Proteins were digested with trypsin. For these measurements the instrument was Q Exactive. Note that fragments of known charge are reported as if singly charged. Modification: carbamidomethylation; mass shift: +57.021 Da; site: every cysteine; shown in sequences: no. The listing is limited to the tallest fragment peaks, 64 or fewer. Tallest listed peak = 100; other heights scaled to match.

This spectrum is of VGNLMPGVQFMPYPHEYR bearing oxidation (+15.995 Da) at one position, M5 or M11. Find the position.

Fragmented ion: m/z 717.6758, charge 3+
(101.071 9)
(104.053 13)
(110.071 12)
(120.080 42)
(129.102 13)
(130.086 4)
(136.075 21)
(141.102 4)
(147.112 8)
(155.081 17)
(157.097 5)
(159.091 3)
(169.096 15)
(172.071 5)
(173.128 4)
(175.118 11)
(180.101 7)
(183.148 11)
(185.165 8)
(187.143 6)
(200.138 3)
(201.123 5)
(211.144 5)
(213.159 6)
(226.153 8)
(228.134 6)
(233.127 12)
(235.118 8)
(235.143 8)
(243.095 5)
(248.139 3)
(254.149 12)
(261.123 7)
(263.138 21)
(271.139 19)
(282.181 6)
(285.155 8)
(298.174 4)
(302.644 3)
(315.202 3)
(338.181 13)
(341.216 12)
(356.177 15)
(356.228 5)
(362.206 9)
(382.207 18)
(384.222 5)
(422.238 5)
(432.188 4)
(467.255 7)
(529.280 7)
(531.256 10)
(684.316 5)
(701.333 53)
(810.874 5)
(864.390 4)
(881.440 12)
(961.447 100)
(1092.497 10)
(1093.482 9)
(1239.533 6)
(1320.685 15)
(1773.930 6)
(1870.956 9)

VGNLM[Oxidation]PGVQFMPYPHEYR, with M5 as the site. It is M5, and not M11, that fits b5 at 531.256, y13²⁺ at 810.874 and y8 at 1092.497.

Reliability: 99%
Fragment annotation: Q immonium (101.071), M immonium (104.053), H immonium (110.071), F immonium (120.080), a2 (129.102), Y immonium (136.075), internal-PG (155.081), b2 (157.097), internal-GN (172.071), y1 (175.118), internal-NL-CO (200.138), internal-NL (228.134), internal-PH (235.118), internal-PGV (254.149), internal-LM[Oxidation] (261.123), b3 (271.139), internal-GNL (285.155), y4²⁺ (302.644), y2 (338.181), a4 (356.228), internal-PGVQ (382.207), b4 (384.222), internal-GNLM[Oxidation] (432.188), b5 (531.256), y10²⁺ (684.316), y5 (701.333), y13²⁺ (810.874), y6 (864.390), y7 (961.447), y8 (1092.497)